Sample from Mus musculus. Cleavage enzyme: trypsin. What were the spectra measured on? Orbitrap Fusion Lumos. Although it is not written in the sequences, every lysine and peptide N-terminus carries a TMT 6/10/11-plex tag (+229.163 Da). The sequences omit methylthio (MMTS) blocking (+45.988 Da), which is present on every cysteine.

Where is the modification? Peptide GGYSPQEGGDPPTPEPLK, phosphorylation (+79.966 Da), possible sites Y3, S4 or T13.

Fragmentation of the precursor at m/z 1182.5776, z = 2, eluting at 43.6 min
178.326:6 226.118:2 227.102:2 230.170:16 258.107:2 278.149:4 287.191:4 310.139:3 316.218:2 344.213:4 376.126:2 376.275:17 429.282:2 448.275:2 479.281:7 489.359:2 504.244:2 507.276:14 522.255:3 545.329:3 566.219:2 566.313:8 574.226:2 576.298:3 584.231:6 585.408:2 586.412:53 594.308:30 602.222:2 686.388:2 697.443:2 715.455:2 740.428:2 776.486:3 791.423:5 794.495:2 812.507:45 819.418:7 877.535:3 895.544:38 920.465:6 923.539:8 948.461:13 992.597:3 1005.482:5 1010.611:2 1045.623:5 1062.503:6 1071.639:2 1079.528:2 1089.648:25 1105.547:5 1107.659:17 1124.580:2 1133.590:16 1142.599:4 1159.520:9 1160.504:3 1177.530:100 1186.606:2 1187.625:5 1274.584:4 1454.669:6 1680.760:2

The site is T13: GGYSPQEGGDPPT(ph)PEPLK. Compatible with b4 at 594.308, b7 at 948.461 and b10 at 1177.530: T13. Not compatible: S4. b3 at 507.276, b4 at 594.308 and b10 at 1177.530 will fit T13 but will not fit Y3.

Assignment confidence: high
Annotated peaks: 376.275 -> y1 +K, 489.359 -> y2 +L, 586.412 -> y3 +P, 715.455 -> y4 +E, 812.507 -> y5 +P, 1187.625 -> y8 +PPT(ph), 287.191 -> b1 +G, 344.213 -> b2 +G, 507.276 -> b3 +Y, 594.308 -> b4 +S, 819.418 -> b6 +PQ, 948.461 -> b7 +E, 1005.482 -> b8 +G, 1062.503 -> b9 +G, 1177.530 -> b10 +D, 1274.584 -> b11 +P, 697.443 -> y4-18, 794.495 -> y5-18, 895.544 -> y6-98, 992.597 -> y7-98, 1089.648 -> y8-98, 576.298 -> b4-18, 1159.520 -> b10-18, 1160.504 -> b10-17, 1454.669 -> b13-98, 1680.760 -> b15-98, 316.218 -> a2, 479.281 -> a3, 566.313 -> a4, 791.423 -> a6, 920.465 -> a7, 1133.590 -> prec-98^2, 226.118 -> internal PQ, 227.102 -> internal PE, 258.107 -> internal QE, 310.139 -> internal DPP, 376.126 -> internal PPT(ph), 584.231 -> internal PQEGGD, 602.222 -> internal PPT(ph)PE, 230.170 -> intact tag